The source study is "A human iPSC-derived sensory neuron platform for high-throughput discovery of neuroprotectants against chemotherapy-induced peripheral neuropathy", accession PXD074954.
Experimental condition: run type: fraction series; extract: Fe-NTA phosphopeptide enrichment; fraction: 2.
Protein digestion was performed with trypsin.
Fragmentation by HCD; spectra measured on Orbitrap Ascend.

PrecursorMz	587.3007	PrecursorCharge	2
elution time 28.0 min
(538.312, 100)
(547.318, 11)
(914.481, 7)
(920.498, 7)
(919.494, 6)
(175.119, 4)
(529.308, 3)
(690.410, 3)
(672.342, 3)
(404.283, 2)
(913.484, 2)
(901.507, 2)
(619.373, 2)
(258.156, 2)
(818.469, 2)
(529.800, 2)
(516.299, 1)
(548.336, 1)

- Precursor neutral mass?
  The value is 1172.587 Da, the product of (m/z − 1.00728) and 2.

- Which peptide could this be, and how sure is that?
  - (+304.21)-VGSAAQT(+79.97)R (confidence 0.99)

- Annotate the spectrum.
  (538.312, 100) precursor-H3PO4++
(547.318, 11) none
(914.481, 7) none
(920.498, 7) none
(919.494, 6) none
(175.119, 4) y1+
(529.308, 3) none
(690.410, 3) b5+
(672.342, 3) y7-H3PO4+
(404.283, 2) b1+
(913.484, 2) none
(901.507, 2) b7-H3PO4+
(619.373, 2) b4+
(258.156, 2) y2-H3PO4+
(818.469, 2) b6+
(529.800, 2) none
(516.299, 1) none
(548.336, 1) b3+

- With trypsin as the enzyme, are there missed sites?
  No.